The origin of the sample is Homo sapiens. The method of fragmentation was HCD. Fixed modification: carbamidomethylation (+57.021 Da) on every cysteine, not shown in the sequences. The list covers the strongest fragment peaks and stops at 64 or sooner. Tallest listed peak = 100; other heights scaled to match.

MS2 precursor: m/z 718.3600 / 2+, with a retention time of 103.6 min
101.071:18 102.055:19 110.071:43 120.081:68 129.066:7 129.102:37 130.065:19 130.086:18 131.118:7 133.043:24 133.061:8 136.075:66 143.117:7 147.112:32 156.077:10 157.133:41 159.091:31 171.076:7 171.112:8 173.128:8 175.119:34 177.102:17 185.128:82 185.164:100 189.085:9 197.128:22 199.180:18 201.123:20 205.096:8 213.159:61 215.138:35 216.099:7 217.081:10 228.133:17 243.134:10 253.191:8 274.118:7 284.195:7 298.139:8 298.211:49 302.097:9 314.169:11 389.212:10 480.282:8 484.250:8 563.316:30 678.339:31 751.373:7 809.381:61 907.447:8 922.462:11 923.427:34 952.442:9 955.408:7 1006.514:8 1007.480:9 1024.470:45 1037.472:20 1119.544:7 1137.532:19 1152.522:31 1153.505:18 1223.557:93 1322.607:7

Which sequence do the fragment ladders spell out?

In neutral form, the 2+ precursor at m/z 718.3600 has a mass of 1434.705 Da.

The y series goes from the C-terminus, and its starting value is water plus a proton (19.018):
y1 175.119: +156.101 = R
y? 563.316: +388.197 = an unresolved gap
y? 678.339: +115.023 = D
y? 809.381: +131.042 = M
y? 922.462: +113.081 = L/I
y? 1152.522: +230.060 = maybe D + D
y? 1223.557: +71.035 = A
y? 1322.607: +99.050 = V
Spacing between the final y ion and MH+: 113.11 = L/I

Take a proton (1.007) as the start and read the b series from the N-terminus:
b2 213.159: +212.152 = a gap consistent with L/I + V
b3 284.195: +71.036 = A

Partial sequence: LVA{230.060}LMD{388.197}R. L = Leu or Ile.

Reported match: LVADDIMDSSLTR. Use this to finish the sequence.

- DD: calculated 230.054, observed 230.060
- SSLT: calculated 388.196, observed 388.197
Its calculated mass is 1434.702 Da, and the precursor gives 1434.705.

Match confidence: near certain, 99%
Identified fragments:
| m/z | ion |
|---|---|
| 175.12 | y1 |
| 563.32 | y5 |
| 678.34 | y6 |
| 809.38 | y7 |
| 922.46 | y8 |
| 1152.52 | y10 |
| 1223.56 | y11 |
| 1322.61 | y12 |
| 213.16 | b2 |
| 284.20 | b3 |
| 185.16 | a2 |
| 302.10 | internal ADD |